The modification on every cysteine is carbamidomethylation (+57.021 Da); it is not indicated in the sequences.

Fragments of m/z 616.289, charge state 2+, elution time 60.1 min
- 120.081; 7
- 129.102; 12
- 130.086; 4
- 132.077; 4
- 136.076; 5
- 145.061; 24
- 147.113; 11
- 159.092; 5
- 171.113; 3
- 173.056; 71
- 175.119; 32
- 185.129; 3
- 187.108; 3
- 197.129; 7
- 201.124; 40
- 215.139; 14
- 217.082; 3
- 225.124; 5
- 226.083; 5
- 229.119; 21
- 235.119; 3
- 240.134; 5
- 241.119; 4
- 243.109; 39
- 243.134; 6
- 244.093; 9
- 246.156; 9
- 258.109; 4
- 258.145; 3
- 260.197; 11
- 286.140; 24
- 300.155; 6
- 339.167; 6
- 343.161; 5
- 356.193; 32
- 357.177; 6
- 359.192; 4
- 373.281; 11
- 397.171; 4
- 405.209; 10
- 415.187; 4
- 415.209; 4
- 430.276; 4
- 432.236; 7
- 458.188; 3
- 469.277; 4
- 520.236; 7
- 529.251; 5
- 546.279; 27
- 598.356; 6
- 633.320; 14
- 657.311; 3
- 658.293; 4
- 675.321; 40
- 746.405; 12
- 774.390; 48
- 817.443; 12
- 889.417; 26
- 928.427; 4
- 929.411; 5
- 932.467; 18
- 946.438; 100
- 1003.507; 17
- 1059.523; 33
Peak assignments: 175.119 y1+ +R | 246.156 y2+ +A | 432.236 y3+ +W | 546.279 y4+ +N | 675.321 y5+ +E | 774.390 y6+ +V | 889.417 y7+ +D | 946.438 y8+ +G | 1059.523 y9+ +I | 173.056 b1+ +[+43.0058]-E | 286.140 b2+ +I | 343.161 b3+ +G | 458.188 b4+ +D | 415.209 y3-NH3+ | 529.251 y4-NH3+ | 657.311 y5-H2O+ | 658.293 y5-NH3+ | 928.427 y8-H2O+ | 929.411 y8-NH3+ | 145.061 a1+ | 258.145 a2+ | 171.113 int. IG | 201.124 int. VE-CO | 226.083 int. EN-H2O | 229.119 int. VE | 244.093 int. EN | 159.092 immonium W
Match: [+43.0058]-EIGDVENWAR
Certainty: confident
Intensity explained: 63% | Source protein: Biogenesis of lysosome-related organelles complex 1 subunit 1 (BLOC1S1, P78537) | Location: 118-127 | Observed mass: 1230.563 Da | Stretches of unproven order: none

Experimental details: The sample analysed here came from Homo sapiens. Sample conditions: clinical group: histologically normal; time: adult; material: CD4+ T cells; extract: basic reversed-phase peptide fractionation; method: basic reversed-phase fractionation, LTQ Orbitrap Elite; fraction: 19. Enzyme: trypsin. The spectra were recorded with HCD fragmentation.